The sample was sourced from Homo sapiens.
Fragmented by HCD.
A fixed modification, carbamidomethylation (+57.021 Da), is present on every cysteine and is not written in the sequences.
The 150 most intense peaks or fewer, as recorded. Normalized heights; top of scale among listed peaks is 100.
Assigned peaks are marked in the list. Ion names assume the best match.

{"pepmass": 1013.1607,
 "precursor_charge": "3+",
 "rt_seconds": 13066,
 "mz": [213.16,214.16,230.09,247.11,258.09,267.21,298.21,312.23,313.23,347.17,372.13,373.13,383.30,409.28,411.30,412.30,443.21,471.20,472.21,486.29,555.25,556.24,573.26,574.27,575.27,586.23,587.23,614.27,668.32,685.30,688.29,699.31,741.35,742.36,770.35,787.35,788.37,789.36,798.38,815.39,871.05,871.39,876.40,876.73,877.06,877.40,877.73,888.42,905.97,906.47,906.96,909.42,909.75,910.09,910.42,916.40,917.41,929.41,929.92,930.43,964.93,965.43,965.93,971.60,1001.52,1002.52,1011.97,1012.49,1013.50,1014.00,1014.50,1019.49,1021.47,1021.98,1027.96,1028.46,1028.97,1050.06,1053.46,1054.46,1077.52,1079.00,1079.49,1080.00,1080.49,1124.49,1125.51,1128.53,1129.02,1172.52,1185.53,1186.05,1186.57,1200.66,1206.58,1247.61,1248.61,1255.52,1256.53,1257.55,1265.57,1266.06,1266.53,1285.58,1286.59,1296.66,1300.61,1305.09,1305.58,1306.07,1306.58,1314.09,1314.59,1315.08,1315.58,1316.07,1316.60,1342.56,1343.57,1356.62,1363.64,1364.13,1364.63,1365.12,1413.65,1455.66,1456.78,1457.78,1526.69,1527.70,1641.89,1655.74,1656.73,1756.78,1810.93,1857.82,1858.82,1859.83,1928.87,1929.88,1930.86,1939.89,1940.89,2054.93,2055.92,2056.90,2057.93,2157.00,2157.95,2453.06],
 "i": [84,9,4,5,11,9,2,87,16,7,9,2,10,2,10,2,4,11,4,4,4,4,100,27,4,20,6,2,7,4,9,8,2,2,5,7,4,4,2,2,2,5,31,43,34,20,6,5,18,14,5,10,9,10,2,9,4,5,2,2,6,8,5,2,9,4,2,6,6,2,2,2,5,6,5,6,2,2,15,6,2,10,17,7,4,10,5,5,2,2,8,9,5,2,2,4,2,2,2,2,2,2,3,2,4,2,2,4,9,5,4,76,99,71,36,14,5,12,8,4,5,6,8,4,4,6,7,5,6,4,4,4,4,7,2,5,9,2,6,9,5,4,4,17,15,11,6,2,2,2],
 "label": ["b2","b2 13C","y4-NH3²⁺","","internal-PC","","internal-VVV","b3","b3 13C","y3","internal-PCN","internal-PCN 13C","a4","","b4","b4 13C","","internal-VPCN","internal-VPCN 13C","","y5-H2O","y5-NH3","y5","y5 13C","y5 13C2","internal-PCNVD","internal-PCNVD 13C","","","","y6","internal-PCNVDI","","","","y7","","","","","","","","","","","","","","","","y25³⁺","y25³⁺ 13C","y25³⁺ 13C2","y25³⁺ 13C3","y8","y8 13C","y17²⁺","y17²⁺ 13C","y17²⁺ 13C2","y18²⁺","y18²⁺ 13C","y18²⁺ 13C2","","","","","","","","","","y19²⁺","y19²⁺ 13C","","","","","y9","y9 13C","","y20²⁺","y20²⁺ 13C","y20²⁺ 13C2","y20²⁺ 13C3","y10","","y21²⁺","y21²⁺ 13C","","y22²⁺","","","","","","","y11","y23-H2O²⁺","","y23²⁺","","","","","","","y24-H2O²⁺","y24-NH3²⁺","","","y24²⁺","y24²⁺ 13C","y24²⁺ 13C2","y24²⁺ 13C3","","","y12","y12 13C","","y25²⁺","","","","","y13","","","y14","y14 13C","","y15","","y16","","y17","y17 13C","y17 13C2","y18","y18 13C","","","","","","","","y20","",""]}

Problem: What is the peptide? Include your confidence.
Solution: LVVVPCNVDIATTEALSMAHEVDPEGDR (0.99)